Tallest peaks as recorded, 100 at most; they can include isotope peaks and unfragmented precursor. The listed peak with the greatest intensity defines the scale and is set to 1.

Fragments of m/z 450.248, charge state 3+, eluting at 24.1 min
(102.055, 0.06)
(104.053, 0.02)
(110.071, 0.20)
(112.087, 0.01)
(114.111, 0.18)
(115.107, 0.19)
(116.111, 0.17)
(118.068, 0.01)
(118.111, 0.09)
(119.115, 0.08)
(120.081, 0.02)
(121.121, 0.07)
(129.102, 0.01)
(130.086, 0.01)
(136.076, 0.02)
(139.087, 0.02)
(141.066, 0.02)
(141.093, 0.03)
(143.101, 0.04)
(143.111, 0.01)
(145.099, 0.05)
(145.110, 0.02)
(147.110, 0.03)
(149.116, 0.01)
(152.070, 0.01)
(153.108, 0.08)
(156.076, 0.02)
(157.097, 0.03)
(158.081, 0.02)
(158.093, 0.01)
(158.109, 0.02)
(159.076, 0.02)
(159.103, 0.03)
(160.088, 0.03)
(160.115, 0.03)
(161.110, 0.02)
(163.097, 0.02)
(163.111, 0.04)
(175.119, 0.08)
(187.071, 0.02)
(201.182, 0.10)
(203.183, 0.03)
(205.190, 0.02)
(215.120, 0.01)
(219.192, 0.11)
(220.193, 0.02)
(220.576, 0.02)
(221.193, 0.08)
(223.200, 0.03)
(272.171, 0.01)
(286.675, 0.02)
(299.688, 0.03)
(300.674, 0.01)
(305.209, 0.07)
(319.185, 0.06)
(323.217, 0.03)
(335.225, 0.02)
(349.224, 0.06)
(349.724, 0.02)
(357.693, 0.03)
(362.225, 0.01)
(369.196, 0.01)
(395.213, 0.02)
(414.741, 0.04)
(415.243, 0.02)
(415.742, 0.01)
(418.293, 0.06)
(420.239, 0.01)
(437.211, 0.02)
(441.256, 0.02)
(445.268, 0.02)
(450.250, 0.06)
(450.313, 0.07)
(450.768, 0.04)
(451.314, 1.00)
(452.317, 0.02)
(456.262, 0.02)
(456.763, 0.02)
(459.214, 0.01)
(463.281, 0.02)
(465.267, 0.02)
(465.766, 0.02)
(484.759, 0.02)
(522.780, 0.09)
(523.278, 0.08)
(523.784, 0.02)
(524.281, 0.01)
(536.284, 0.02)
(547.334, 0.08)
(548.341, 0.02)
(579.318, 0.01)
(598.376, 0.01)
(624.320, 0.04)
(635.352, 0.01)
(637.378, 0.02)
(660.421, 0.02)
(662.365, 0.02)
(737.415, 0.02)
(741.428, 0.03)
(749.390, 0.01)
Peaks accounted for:
110.07	Imm-H
115.11	tag reporter
114.11	tag reporter
116.11	tag reporter
118.11	tag reporter
119.12	tag reporter
175.12	y1
121.12	tag reporter
450.25	prec^3
357.69	b4^2
463.28	b2
445.27	b2-H2O
536.28	y4
437.21	y3
749.39	y6
158.09	y1-NH3
300.67	b3^2
635.35	y5
112.09	Imm-R-NH3
Hits:
- (itraq8)-GTHNVVFDR (prob. 98%)
Modified residues: an iTRAQ 8-plex tag on the N-terminus | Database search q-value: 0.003 | Protein match: glutamine--tRNA ligase (C7M84_002132, A0A3R7MCN6) | Position in protein: 593-601 | Protein's organism: Penaeus vannamei | Stretches of unproven order: G1-T2, F7-D8

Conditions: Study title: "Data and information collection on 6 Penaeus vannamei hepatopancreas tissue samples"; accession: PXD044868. Derived from Penaeus vannamei. Sample conditions: material: hepatopancreas; treatment: white spot syndrome virus infection; time: 12 h post infection. The proteins had been digested by trypsin. Spectrometer: Q Exactive HF.